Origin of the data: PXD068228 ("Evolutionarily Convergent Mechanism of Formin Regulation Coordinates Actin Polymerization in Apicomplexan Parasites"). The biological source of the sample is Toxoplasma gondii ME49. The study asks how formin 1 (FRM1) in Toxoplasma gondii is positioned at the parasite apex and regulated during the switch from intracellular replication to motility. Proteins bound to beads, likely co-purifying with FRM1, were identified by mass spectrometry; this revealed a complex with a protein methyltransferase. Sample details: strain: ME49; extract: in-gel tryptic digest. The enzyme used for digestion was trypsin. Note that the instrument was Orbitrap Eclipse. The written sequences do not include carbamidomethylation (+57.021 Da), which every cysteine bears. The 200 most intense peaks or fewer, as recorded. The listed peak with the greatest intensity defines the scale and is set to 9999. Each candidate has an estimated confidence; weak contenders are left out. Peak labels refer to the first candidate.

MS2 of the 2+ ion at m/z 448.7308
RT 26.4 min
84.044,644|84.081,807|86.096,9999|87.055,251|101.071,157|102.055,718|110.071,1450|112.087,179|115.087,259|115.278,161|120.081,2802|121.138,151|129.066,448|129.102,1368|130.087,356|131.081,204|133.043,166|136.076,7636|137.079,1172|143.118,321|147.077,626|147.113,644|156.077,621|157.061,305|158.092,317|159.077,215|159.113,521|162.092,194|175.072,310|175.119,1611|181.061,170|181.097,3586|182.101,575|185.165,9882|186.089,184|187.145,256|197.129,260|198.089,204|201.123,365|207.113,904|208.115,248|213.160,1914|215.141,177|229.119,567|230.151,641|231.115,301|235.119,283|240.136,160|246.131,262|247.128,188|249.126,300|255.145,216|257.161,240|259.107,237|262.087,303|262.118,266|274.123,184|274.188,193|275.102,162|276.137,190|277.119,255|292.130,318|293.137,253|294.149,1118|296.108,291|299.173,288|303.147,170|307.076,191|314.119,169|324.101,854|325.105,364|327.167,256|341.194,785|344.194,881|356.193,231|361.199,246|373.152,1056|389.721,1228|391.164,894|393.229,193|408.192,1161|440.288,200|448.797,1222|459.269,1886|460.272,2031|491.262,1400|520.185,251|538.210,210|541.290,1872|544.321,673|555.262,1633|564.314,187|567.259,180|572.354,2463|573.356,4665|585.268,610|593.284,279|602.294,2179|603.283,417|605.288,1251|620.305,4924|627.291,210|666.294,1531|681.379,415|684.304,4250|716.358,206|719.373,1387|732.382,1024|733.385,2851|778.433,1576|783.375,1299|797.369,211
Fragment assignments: y1 at 147.113, y2 at 294.149, y3 at 408.192, y4 at 555.262, y5 at 684.304, y6 at 783.375, b2 at 213.160, y1-H2O at 129.102, y1-NH3 at 130.087, y2-CH4SO at 230.151, y2-H2O at 276.137, y3-CH4SO at 344.194, y3-NH3 at 391.164, y4-CH4SO at 491.262, y5-CH4SO at 620.305, y5-H2O at 666.294, y6-CH4SO at 719.373, a2 at 185.165, imm. E-H2O at 84.044, imm. K-NH3 at 84.081, imm. L/I at 86.096, imm. N at 87.055, imm. E at 102.055, imm. F at 120.081
Top candidate: LVEFNM[Oxidation]K, 0.99
Modifications: oxidation on M6 | Molecular formula: C40H65N9O12S | Intensity explained: 45% | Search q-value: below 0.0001 | Taxon: Toxoplasma gondii | Measured neutral mass: 895.447 Da | Order not shown by the fragments: none